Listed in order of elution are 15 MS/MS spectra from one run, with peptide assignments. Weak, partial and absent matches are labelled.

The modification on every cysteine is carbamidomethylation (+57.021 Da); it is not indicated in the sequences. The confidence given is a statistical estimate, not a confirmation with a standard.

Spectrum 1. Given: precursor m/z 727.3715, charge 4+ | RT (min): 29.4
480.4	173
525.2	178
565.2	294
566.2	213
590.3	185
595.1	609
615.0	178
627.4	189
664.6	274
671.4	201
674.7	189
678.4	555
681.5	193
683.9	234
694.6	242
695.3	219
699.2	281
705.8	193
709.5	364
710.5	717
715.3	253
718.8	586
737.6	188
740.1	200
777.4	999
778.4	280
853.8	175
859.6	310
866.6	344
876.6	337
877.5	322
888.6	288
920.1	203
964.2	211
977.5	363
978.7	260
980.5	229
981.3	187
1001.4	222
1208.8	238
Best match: SGVHVDATVNHAGKPVQSGSTVVLTDSDK at M+1
Confidence: uncertain, 45%
Other contenders: SGVHVDATVN(+0.98)HAGKPVQSGSTVVLTDSDK - outside chance, 20%; SGVHVDATVNHAGKPVQ(+0.98)SGSTVVLTDSDK - outside chance, 15%
Fragment assignments (first sequence): 480.4 b5 | 565.2 y5 | 595.1 b12++ | 678.4 y6 | 710.5 b22+++ | 718.8 y14++ | 777.4 y7 | 778.4 y7 isotope | 859.6 y17++ | 866.6 b9 | 876.6 y8 | 977.5 y9 | 980.5 b10 | 1208.8 y12

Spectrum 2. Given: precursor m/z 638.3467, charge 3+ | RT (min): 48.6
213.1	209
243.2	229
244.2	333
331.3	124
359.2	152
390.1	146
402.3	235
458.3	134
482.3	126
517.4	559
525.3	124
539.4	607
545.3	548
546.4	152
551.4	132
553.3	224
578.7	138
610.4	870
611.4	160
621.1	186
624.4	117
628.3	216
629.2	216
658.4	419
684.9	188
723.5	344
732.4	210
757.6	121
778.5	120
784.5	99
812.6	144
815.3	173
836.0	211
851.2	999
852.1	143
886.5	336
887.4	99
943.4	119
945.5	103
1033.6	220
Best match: VIAGN(+0.98)DKGTIGEVLSVDPK
Confidence: probable, 85%
Other contenders: none close
Fragment assignments: 213.1 b2 | 244.2 y2 | 359.2 y3 | 458.3 y4 | 525.3 y15+++ | 545.3 y5 | 546.4 y5 isotope | 553.3 b6-H2O | 628.3 b13++ | 658.4 y6 | 684.9 b14++ | 757.6 y7 | 851.2 y17++ | 886.5 y8 | 887.4 y8 isotope | 943.4 y9

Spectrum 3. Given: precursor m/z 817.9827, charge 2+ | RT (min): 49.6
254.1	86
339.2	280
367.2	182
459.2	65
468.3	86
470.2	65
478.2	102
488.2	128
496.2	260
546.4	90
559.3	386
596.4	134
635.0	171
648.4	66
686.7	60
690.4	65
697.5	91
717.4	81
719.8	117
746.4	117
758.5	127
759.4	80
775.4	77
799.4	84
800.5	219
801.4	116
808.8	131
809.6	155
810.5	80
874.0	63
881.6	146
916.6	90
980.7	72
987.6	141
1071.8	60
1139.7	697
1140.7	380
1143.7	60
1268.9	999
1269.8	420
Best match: PVGIPLAAVATVNKER
Confidence: probable, 90%
Other contenders: none close
Fragment assignments: 254.1 b3 | 339.2 a4 | 367.2 b4 | 459.2 y8++ | 546.4 y4 | 559.3 b6-H2O | 635.0 y12++ | 648.4 b7 | 746.4 y6 | 799.4 y7-H2O | 800.5 b9-H2O or y7-NH3 | 808.8 p-H2O++ | 916.6 y8 | 987.6 y9 | 1071.8 b12-H2O | 1268.9 y12 | 1269.8 y12 isotope

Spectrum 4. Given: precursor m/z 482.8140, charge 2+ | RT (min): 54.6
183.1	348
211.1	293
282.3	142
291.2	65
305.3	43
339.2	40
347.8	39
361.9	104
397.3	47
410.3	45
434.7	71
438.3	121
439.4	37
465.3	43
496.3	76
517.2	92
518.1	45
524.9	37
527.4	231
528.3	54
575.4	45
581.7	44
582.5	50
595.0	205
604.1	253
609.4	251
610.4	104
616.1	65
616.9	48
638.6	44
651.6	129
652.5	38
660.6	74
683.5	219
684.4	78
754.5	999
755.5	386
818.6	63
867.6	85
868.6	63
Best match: PLAGVPIAVK
Confidence: secure, 99%
Other contenders: none close
Fragment assignments: 183.1 a2 | 211.1 b2 | 282.3 b3 | 339.2 b4 | 410.3 a5 | 438.3 b5 | 439.4 b5 isotope | 527.4 y5 | 528.3 y5 isotope | 609.4 y6-NH3 | 610.4 y6-NH3 isotope | 683.5 y7 | 684.4 y7 isotope | 754.5 y8 | 755.5 y8 isotope | 818.6 b9 | 867.6 y9

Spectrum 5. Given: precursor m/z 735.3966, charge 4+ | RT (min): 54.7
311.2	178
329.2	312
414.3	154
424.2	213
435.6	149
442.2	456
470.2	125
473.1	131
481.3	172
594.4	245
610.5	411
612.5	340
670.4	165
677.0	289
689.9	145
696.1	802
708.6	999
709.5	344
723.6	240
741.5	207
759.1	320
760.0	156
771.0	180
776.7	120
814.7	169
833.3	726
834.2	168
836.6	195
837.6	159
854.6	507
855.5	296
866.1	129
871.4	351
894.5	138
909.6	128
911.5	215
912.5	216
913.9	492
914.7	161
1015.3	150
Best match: SLGAIGLEIGPISDVTPVPHN(+0.98)GCRPPKR
Confidence: favoured, 75%
Other contenders: SLGAIGLEIGPISDVTPVPHNGCR(+0.98)PPKR - outside chance, 15%
Fragment assignments (first sequence): 311.2 b4-H2O | 329.2 b4 | 414.3 a5 | 424.2 b5-H2O | 442.2 b5 | 481.3 b6-H2O | 594.4 b7-H2O | 610.5 y10++ | 612.5 b7 | 677.0 y18+++ | 696.1 y19+++ | 708.6 y12++ | 741.5 b8 | 759.1 y13++ | 776.7 y21+++ | 833.3 y23+++ | 836.6 b9-H2O | 854.6 b9 | 855.5 b9 isotope | 866.1 y15++ | 894.5 y25+++ or b10-NH3 | 909.6 y16++ | 911.5 b10 | 913.9 y26+++

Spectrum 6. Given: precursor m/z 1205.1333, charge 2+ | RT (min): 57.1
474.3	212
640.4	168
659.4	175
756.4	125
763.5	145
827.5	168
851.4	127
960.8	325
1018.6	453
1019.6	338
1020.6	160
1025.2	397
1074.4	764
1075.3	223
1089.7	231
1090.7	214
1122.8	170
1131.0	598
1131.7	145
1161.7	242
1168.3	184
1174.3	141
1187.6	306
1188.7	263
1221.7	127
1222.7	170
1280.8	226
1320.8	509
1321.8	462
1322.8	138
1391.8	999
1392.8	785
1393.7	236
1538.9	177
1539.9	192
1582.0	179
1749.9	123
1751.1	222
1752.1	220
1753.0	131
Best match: AHLAEHPHTGAVVAPNFGIGAVLM
Confidence: probable, 90%
Other contenders: none close
Fragment assignments: 659.4 b6 | 756.4 b7 | 827.5 y17++ | 960.8 b19++ | 1018.6 y10 | 1019.6 y10 isotope | 1074.4 b22++ | 1089.7 y11 | 1122.8 b11 | 1131.0 b23++ | 1221.7 b12 | 1320.8 b13 | 1321.8 b13 isotope | 1391.8 b14 | 1392.8 b14 isotope | 1749.9 b17 | 1751.1 y18 | 1752.1 y18 isotope

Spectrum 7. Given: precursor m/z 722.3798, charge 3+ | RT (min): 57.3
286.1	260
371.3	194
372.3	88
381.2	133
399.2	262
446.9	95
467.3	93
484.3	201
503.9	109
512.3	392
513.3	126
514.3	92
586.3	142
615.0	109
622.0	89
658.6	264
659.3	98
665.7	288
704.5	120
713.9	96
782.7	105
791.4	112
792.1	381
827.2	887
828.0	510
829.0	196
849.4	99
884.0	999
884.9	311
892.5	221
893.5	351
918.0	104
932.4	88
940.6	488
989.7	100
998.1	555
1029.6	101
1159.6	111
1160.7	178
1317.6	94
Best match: GLDLLAEHPN(+0.98)VICLHTFSK
Confidence: uncertain, 50%
Other contenders: none close
Fragment assignments: 286.1 b3 | 371.3 a4 | 381.2 y3 | 399.2 b4 | 446.9 y7++ | 484.3 a5 | 512.3 b5 | 513.3 b5 isotope | 659.3 y11++ | 665.7 y17+++ | 792.1 y13++ | 827.2 y14++ | 849.4 b8 | 884.0 y15++ | 892.5 y7 | 940.6 y16++ | 998.1 y17++ | 1160.7 b11

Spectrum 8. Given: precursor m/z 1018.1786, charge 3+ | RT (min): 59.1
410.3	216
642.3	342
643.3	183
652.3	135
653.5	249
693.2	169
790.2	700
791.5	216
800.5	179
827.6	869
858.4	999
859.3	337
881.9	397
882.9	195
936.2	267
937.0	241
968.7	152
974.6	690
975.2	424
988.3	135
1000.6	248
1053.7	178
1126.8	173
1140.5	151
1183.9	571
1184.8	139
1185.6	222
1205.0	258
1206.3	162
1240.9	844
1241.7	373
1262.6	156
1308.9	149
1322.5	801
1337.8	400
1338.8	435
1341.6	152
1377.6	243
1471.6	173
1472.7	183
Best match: IKREDLAELQ(+0.98)QRPHPYEFDLYYDI
Confidence: outside chance, 10%
Other contenders: IKREDLAELQQ(+0.98)RPHPYEFDLYYDI - outside chance, 10%; IKR(+0.98)EDLAELQQRPHPYEFDLYYDI - outside chance, 10%; IKREDLAELQQR(+0.98)PHPYEFDLYYDI - outside chance, 5%
Fragment assignments (first sequence): 410.3 y3 | 642.3 b5 | 643.3 b5 isotope | 790.2 b13++ | 827.6 b20+++ | 858.4 b14++ | 881.9 b21+++ | 1126.8 b18++ | 1206.3 y19++ | 1240.9 b20++ | 1308.9 b11-NH3 | 1322.5 b21++ | 1337.8 y10

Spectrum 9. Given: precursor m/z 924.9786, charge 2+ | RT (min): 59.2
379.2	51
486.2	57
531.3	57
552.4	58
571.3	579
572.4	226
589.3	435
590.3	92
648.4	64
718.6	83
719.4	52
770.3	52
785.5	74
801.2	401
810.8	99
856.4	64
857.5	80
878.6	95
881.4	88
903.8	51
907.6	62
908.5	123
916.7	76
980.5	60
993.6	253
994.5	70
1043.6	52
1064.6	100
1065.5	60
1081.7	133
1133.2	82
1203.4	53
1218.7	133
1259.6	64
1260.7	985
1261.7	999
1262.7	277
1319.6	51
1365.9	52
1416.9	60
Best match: FTPSGVPVAN(+0.98)FTVASTPR
Confidence: probable, 90%
Other contenders: none close
Fragment assignments: 531.3 y5 | 571.3 b6-H2O | 572.4 b6-H2O isotope | 589.3 b6 | 590.3 b6 isotope | 785.5 b8 | 801.2 y16++ | 856.4 b9 | 878.6 y8 | 993.6 y9 | 994.5 y9 isotope | 1064.6 y10 | 1065.5 y10 isotope | 1260.7 y12 | 1416.9 y14

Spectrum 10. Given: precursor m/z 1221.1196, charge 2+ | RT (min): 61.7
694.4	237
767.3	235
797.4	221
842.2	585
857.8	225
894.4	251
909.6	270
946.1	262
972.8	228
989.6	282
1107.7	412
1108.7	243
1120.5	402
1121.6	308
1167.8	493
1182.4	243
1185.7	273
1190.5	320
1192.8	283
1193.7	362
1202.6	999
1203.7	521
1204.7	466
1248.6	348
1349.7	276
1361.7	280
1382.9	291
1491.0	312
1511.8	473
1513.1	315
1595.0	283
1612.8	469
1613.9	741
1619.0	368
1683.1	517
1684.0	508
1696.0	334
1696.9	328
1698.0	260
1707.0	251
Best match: AERPYQALYGVIQGAQYEDLR at M+1
Confidence: uncertain, 60%
Other contenders: AERPYQALYGVIQ(+0.98)GAQYEDLR - outside chance, 10%
Fragment assignments (first sequence): 894.4 y7 | 1120.5 y19++ | 1192.8 y10 | 1248.6 b11 | 1361.7 b12 | 1511.8 y13 | 1696.0 y15 | 1696.9 y15 isotope

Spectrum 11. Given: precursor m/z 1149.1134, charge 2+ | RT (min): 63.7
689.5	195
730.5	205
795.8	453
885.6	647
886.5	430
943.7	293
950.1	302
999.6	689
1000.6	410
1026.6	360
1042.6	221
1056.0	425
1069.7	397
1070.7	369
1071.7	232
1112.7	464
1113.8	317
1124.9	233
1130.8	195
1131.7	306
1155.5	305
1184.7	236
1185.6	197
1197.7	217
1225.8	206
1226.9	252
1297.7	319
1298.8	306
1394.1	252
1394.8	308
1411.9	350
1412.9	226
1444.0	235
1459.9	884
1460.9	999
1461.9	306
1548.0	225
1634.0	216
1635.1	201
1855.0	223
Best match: ADLVYTSSPHLLN(+0.98)PVAGMIAAR
Confidence: uncertain, 55%
Other contenders: ADLVYTSSPHLLNPVAGMIAAR at M+1 - outside chance, 35%
Fragment assignments (first sequence): 689.5 y7 | 885.6 y9 | 886.5 y9 isotope | 950.1 y18++ | 999.6 y19++ | 1026.6 b20++ | 1184.7 b11 | 1185.6 b11 isotope | 1226.9 y12 | 1297.7 b12 | 1298.8 b12 isotope | 1460.9 y14 | 1461.9 y14 isotope | 1548.0 y15

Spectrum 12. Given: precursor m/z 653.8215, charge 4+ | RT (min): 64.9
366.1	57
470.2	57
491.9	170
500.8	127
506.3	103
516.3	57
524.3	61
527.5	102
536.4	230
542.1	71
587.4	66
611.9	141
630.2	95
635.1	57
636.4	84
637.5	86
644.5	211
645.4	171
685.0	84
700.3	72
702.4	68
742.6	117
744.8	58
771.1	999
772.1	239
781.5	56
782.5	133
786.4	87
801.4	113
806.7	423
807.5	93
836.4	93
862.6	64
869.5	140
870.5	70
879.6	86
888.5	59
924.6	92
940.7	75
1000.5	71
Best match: VDMPETLTLAGDFPAPTQEQWHK at M+1
Confidence: probable, 85%
Other contenders: none close
Fragment assignments: 470.2 y3 | 527.5 y8++ | 536.4 b10++ | 685.0 y11++ | 742.6 y12++ | 771.1 y13++ | 786.4 b7 | 806.7 y14++ | 869.5 b8-H2O | 870.5 b8-H2O isotope | 1000.5 b9

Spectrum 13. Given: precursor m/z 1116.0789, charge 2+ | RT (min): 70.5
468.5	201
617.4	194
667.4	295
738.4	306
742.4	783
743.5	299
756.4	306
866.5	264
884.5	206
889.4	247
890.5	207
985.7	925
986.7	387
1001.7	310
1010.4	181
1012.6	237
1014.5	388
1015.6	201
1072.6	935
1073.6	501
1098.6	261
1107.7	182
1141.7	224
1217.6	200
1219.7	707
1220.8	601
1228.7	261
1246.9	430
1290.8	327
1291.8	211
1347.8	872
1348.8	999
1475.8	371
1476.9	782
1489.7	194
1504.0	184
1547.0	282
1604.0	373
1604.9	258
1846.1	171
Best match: SVGEIAAGAGAGAFSPEAAMVLVR
Confidence: probable, 90%
Other contenders: none close
Fragment assignments: 468.5 y4-H2O or b5-H2O | 617.4 y5 | 667.4 b8-H2O | 738.4 b9-H2O or y15++ | 756.4 b9 | 866.5 b11-H2O | 884.5 b11 | 985.7 y9 | 986.7 y9 isotope | 1012.6 b13 | 1072.6 y10 | 1073.6 y10 isotope | 1141.7 b14-H2O | 1219.7 y11 | 1220.8 y11 isotope | 1228.7 b15-H2O | 1246.9 b15 | 1290.8 y12 | 1291.8 y12 isotope | 1347.8 y13 | 1475.8 y15 | 1547.0 y16 | 1604.0 y17 | 1604.9 y17 isotope

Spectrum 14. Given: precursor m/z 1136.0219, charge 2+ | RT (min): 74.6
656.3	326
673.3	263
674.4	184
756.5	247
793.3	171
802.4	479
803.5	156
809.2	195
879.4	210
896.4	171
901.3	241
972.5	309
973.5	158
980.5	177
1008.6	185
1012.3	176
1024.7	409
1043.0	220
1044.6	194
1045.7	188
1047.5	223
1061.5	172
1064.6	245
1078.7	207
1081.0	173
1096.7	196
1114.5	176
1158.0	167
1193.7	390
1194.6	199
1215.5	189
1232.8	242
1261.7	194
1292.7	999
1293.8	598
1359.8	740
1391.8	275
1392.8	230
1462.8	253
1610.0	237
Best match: GEGN(+0.98)STDFAVVENAMMTANAIK
Confidence: favoured, 80%
Other contenders: none close
Fragment assignments: 809.2 b8 | 879.4 y8 | 1043.0 y20++ | 1047.5 y10-NH3 | 1061.5 b11-NH3 | 1064.6 y10 | 1078.7 b11 | 1193.7 y11 | 1194.6 y11 isotope | 1292.7 y12 | 1293.8 y12 isotope | 1391.8 y13 | 1462.8 y14 | 1610.0 y15

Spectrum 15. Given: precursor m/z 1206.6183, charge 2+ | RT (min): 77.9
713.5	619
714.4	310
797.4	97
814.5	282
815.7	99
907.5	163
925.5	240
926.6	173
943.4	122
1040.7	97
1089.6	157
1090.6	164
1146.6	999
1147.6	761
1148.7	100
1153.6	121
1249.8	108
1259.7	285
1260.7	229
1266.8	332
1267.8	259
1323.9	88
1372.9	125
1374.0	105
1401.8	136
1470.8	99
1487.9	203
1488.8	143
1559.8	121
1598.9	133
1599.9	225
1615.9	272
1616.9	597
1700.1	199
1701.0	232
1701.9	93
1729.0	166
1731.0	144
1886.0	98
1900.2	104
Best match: GELVDGLLGADLIGFQTPGAAHNF
Confidence: probable, 90%
Other contenders: none close
Fragment assignments: 713.5 y7 | 714.4 y7 isotope | 797.4 y8-NH3 or b8 | 814.5 y8 | 907.5 b10-H2O | 925.5 b10 or y9-NH3 | 1040.7 b11 | 1089.6 y10 | 1146.6 y11 | 1147.6 y11 isotope | 1153.6 b12 | 1259.7 y12 | 1260.7 y12 isotope | 1266.8 b13 | 1267.8 b13 isotope | 1323.9 b14 | 1372.9 y13 | 1374.0 y13 isotope | 1470.8 b15 or y14-NH3 | 1487.9 y14 | 1488.8 y14 isotope | 1598.9 b16 | 1615.9 y16 | 1700.1 b17 | 1701.0 b17 isotope | 1729.0 y17

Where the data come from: This sample is of Cutibacterium granulosum DSM 20700 origin. Proteolysis was carried out with trypsin. Fragmentation by CID; spectra measured on Orbitrap Fusion Lumos. Expect fragment mass errors of up to 0.5 m/z.